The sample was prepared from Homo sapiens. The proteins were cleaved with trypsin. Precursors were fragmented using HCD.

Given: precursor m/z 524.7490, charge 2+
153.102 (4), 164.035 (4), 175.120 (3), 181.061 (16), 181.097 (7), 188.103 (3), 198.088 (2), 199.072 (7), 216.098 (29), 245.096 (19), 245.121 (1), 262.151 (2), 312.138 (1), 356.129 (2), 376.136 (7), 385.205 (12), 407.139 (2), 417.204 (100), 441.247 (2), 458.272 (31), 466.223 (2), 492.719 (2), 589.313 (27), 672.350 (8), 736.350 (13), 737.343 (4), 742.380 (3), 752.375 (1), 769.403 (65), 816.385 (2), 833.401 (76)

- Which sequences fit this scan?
  SQPM[+15.9949]MPVSR (very strong)

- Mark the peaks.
  y1: 175.12
a2: 188.10
b2-H2O: 198.09
b2-NH3: 199.07
b2: 216.10
internal PM[+15.9949]: 245.10
y2-NH3: 245.12
y2: 262.15
internal PM[+15.9949]M: 376.14
y7-CH4SO++: 385.21
y7++: 417.20
y4-NH3: 441.25
y4: 458.27
y5: 589.31
y6-CH4SO: 672.35
y6: 736.35
y7-CH4SO: 769.40
y7: 833.40

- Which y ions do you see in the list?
  y1, y2, y4, y5, y6 and y7.

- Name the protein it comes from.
  Plasmalemma vesicle-associated protein (PLVAP, Q9BX97), residues 394 to 402.

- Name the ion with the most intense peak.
  For m/z 417.204, the assignment is y7++: the last 7 residues (PMMPVSR), charge 2+.

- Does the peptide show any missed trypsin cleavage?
  It has none.